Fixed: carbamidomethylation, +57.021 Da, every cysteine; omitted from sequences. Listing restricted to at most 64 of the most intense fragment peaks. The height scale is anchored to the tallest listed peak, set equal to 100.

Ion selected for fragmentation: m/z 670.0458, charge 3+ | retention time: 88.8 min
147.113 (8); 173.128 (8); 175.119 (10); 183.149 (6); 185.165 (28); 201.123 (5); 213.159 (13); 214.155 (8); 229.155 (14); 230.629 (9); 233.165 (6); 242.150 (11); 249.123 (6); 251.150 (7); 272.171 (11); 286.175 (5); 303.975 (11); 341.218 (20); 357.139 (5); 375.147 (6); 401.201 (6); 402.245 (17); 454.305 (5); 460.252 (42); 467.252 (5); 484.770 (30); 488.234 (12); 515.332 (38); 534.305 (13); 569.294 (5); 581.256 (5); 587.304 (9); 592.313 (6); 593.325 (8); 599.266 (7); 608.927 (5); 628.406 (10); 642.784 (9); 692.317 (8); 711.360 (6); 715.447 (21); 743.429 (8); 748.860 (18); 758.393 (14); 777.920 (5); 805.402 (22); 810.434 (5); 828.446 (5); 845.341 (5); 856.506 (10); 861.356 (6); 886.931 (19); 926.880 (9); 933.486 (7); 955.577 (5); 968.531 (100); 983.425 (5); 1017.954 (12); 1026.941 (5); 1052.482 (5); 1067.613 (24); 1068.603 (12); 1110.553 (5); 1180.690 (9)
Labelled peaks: y1 = 175.119, a2 = 185.165, b2 = 213.159, y2 = 272.171, int TAI = 286.175, b3 = 341.218, int DTAI = 401.201, b4 = 454.305, y8(2+) = 484.770, y9(2+) = 534.305, y6 = 758.393, y14(2+) = 777.920, b8-H2O = 810.434, b8 = 828.446, y8 = 968.531, y9 = 1067.613, y10 = 1180.690
Peptide call: VLQLSDTAIVPISYHVPR
Confidence in the match: 99%
Mods: none | Monoisotopic mass: 2007.1153 Da | Precursor error: +0.1 ppm | Matched intensity: 39% | Bond coverage: 9 of 17 | Source protein: Coronin-7 (CORO7, Q0V8F1) | Location: 330-347 | Neutral mass: 2007.116 Da

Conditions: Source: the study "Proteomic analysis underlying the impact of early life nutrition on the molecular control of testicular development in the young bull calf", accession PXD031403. Derived from Bos taurus. The sample: material: testes parenchyma. Digestion: trypsin. These are HCD spectra acquired on Q Exactive.